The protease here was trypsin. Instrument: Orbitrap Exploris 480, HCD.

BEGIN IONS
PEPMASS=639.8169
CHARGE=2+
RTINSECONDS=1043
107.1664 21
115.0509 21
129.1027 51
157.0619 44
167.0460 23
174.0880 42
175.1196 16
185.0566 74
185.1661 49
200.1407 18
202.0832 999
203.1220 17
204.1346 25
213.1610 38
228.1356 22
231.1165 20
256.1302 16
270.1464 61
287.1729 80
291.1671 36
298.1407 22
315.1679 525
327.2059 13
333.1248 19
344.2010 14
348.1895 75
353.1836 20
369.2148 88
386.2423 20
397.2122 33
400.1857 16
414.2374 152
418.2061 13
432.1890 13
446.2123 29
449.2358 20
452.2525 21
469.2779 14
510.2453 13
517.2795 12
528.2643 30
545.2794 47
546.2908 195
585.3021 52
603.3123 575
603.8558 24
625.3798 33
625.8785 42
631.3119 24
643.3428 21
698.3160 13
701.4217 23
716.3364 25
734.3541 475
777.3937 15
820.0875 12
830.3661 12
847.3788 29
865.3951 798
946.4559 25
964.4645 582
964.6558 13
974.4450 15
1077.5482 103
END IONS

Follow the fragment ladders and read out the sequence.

Precursor: m/z 639.8169; charge: 2+; neutral mass: 1277.619 Da.

The y ladder begins at 19.018 (water plus a proton) and is read from the C-terminus:
y2 204.1346: +185.1168 = a gap that could be G + K
y3 291.1671: +87.0325 = S
y4 348.1895: +57.0224 = G
y5 449.2358: +101.0463 = T
y6 546.2908: +97.0550 = P
y7 603.3123: +57.0215 = G
y8 734.3541: +131.0418 = M
y9 865.3951: +131.0410 = M
y10 964.4645: +99.0694 = V
y11 1077.5482: +113.0837 = L/I
MH+ - last y ion: 201.08 = a gap that could be N + S

The b series goes from the N-terminus, and its starting value is a proton (1.007):
b2 202.0832: +201.0759 = a gap that could be N + S
b3 315.1679: +113.0847 = L/I
b4 414.2374: +99.0695 = V
b5 545.2794: +131.0420 = M

Partial sequence: (201.0759 Da)LVMMGPTGS(185.1168 Da). I and L are not distinguished.

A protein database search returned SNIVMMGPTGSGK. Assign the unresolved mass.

201.0759 = SN (calculated 201.075)
185.1168 = GK (calculated 185.116)
Calculated mass 1277.611 Da; observed 1277.619 Da.

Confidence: 99%
Fragment annotation:
- 129.1027: y1-H2O
- 174.0880: a2
- 185.0566: b2-NH3
- 185.1661: internal IV-CO
- 200.1407: internal NI-CO
- 202.0832: b2
- 203.1220: internal VM-CO
- 204.1346: y2
- 213.1610: internal IV
- 228.1356: internal NI
- 231.1165: internal VM
- 256.1302: internal GPT
- 287.1729: a3
- 291.1671: y3
- 298.1407: b3-NH3
- 315.1679: b3
- 327.2059: internal NIV
- 344.2010: internal IVM
- 348.1895: y4
- 386.2423: a4
- 397.2122: b4-NH3
- 400.1857: internal PTGSG
- 414.2374: b4
- 449.2358: y5
- 517.2795: a5
- 545.2794: b5
- 546.2908: y6
- 585.3021: y7-H2O
- 603.3123: y7
- 716.3364: y8-H2O
- 734.3541: y8
- 847.3788: y9-H2O
- 865.3951: y9
- 946.4559: y10-H2O
- 964.4645: y10
- 1077.5482: y11